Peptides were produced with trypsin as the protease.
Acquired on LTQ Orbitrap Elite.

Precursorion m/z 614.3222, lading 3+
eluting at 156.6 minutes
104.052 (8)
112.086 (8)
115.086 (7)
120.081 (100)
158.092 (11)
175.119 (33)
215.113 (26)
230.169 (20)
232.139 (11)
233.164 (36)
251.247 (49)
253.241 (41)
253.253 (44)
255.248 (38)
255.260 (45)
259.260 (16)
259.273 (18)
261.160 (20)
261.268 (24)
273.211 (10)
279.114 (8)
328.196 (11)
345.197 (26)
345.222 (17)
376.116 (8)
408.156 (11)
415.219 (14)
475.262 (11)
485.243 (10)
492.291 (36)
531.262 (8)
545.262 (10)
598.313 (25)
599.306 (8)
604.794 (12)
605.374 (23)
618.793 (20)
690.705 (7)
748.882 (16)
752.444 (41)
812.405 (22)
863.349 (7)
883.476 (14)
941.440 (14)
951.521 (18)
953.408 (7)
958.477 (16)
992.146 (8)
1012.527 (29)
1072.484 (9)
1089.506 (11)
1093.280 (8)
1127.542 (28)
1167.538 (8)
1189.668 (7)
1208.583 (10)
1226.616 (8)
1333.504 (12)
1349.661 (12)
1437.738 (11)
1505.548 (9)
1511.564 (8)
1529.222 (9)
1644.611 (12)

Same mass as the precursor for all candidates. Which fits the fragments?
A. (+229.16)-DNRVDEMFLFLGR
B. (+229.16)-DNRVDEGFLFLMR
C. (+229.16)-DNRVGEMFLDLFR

The answer is A, (+229.16)-DNRVDEMFLFLGR. Totals of matched b and y ions: 18 for A, 9 for B and 5 for C.

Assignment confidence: 99%
Peak identities: y1 = 175.119; y2 = 232.139; y3 = 345.222; y4 = 492.291; y5 = 605.374; y6 = 752.444; y7 = 883.476; y8 = 1012.527; y9 = 1127.542; y10 = 1226.616; b1 = 345.197; b5²⁺ = 415.219; b6 = 958.477; b7 = 1089.506; b7²⁺ = 545.262; b8²⁺ = 618.793; b9 = 1349.661; b10²⁺ = 748.882; y1-NH3 = 158.092; y2-NH3 = 215.113; y3-NH3 = 328.196; y4-NH3 = 475.262; b3-NH3 = 598.313; b5-NH3 = 812.405; b6-NH3 = 941.440; b7-NH3 = 1072.484; int(FL-CO) = 233.164; int(FL) = 261.160; int(MF) = 279.114; int(DEM) = 376.116; int(EMF) = 408.156; int(NRVD) = 485.243; imm M = 104.052; imm R-NH3 = 112.086; imm F = 120.081; intact tag = 230.169